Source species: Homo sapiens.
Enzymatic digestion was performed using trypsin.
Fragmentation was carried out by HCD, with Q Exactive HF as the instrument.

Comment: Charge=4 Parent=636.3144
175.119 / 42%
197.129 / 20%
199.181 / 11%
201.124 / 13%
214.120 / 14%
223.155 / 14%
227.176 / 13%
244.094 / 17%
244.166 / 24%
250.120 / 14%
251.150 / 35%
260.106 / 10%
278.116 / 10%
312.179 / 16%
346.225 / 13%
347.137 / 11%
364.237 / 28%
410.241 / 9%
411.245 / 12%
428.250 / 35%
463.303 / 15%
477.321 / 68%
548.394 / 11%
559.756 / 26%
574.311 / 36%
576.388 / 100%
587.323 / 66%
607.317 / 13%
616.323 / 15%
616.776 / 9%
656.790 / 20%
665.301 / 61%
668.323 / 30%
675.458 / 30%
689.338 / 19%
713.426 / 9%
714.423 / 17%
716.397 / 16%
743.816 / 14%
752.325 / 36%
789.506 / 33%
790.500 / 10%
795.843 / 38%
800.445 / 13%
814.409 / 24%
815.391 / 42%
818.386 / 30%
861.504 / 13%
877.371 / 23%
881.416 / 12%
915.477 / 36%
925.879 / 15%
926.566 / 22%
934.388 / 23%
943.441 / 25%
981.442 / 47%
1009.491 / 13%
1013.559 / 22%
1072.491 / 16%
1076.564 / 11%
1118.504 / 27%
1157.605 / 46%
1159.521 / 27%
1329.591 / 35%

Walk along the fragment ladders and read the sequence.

With a charge of 4+, the precursor at m/z 636.3144 amounts to 2541.228 Da as a neutral molecule.

We read the y series from the C-terminus, starting from water plus a proton (19.018):
y1 175.119: +156.101 = R
y2 312.179: +137.060 = H
y3 411.245: +99.066 = V
y4 574.311: +163.066 = Y
y5 689.338: +115.027 = D
y6 818.386: +129.048 = E
y7 981.442: +163.056 = Y
y8 1118.504: +137.062 = H
y10 1329.591: +211.087 = perhaps N + P (order unknown)
Difference between MH+ and the last y ion: 1212.64 = a gap (residues unknown)

b ladder as read from the N-terminus, with a proton (1.007) as the base:
b2 251.150: +250.143 = perhaps H + L/I (order unknown)
b3 364.237: +113.087 = L/I
b4 477.321: +113.084 = L/I
b5 576.388: +99.067 = V
b6 675.458: +99.070 = V
b7 789.506: +114.048 = N

b 789.506 plus y 1329.591 differs from the neutral mass plus two protons by 424.15 = a gap (residues unknown)

That gives [250.143 Da]LLVVN[424.15 Da][211.087 Da]HYEDYVHR; these steps do not settle the rest. I and L are not distinguished.

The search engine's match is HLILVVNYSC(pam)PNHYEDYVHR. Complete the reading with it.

The gap of 250.143 is HL, calculated 250.143.
The gap of 424.15 is YSC(pam), calculated 424.142.
The gap of 211.087 is PN, calculated 211.096.
Calculated mass 2541.222 Da; observed 2541.228 Da.

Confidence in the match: probable, 90%
Annotated peaks:
ion	m/z
y1 +R	175.119
y2 +H	312.179
y3 +V	411.245
y4 +Y	574.311
y5 +D	689.338
y6 +E	818.386
y7 +Y	981.442
y8 +H	1118.504
y8²⁺	559.756
y9²⁺ +N	616.776
y10 +P	1329.591
y10²⁺	665.301
y11²⁺ +C(pam)	752.325
y12²⁺ +S	795.843
y13²⁺ +Y	877.371
y14²⁺ +N	934.388
b2 +HL	251.150
b3 +I	364.237
b4 +L	477.321
b5 +V	576.388
b6 +V	675.458
b7 +N	789.506
b10²⁺ +YSC(pam)	607.317
y10-NH3²⁺	656.790
y11-NH3²⁺	743.816
y14-NH3²⁺	925.879
b3-H2O	346.225
a2	223.155
a5	548.394
int LI-CO	199.181
int VN	214.120
int LI	227.176
int NY-CO	250.120
int NY	278.116